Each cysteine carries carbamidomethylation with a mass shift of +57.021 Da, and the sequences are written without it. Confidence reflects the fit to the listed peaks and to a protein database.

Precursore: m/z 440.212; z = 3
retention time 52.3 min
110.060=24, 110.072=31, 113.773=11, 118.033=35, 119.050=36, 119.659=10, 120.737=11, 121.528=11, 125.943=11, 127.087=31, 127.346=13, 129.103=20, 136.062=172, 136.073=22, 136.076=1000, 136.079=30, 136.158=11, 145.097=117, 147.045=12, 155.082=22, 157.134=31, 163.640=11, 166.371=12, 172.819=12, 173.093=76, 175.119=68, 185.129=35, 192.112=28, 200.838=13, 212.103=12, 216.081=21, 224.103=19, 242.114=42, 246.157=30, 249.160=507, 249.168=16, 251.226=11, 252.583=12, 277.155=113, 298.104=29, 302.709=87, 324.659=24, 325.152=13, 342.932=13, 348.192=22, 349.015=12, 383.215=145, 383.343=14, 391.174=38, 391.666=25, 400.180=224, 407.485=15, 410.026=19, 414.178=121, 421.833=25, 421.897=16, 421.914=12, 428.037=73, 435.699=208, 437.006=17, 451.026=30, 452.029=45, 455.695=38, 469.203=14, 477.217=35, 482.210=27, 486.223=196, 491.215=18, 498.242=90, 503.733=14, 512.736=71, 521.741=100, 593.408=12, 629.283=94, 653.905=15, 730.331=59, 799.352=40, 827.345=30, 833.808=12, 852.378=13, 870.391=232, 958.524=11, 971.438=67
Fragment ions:
| m/z | ion |
|---|---|
| 175.119 | y1 +R |
| 246.157 | y2 +A |
| 383.215 | y3 +H |
| 192.112 | y3^2 |
| 498.242 | y4 +D |
| 629.283 | y5 +M |
| 730.331 | y6 +T |
| 799.352 | y7 +S(-h2o) |
| 400.180 | y7^2 |
| 870.391 | y8 +A |
| 435.699 | y8^2 |
| 971.438 | y9 +T |
| 486.223 | y9^2 |
| 521.741 | y10^2 +A |
| 277.155 | b2 +YL |
| 348.192 | b3 +A |
| 391.174 | y7-18^2 |
| 391.666 | y7-17^2 |
| 852.378 | y8-18 |
| 477.217 | y9-18^2 |
| 512.736 | y10-18^2 |
| 249.160 | a2 |
| 145.097 | internal AT-28 |
| 155.082 | internal AT-18 |
| 157.134 | internal LA-28 |
| 173.093 | internal AT |
| 185.129 | internal LA |
| 224.103 | internal TAS(-h2o)-18 |
| 242.114 | internal TAS(-h2o) |
| 110.072 | H immonium |
| 136.076 | Y immonium |
Best match: YLATAS(-h2o)TMDHAR (prob. 90%)
Molecular formula: C56H87N17O18S | Theoretical neutral mass: 1317.6136 Da | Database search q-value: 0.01 | Protein: Myelin basic protein (MBP, P02686) | Protein's organism: Homo sapiens

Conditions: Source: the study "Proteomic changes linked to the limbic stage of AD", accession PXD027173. This one is from Homo sapiens. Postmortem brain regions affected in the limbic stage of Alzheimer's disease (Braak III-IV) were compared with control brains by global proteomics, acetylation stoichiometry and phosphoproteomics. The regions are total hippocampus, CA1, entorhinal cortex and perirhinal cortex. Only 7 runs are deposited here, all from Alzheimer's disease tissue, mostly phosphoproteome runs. Conditions of this sample: material: brain tissue, hippocampal formation; clinical group: Alzheimer's disease (Braak stage III-IV); extract: Fe(III)-IMAC phosphopeptide enrichment. Proteins were digested with trypsin. Note that the data were acquired on Q Exactive HF with HCD fragmentation.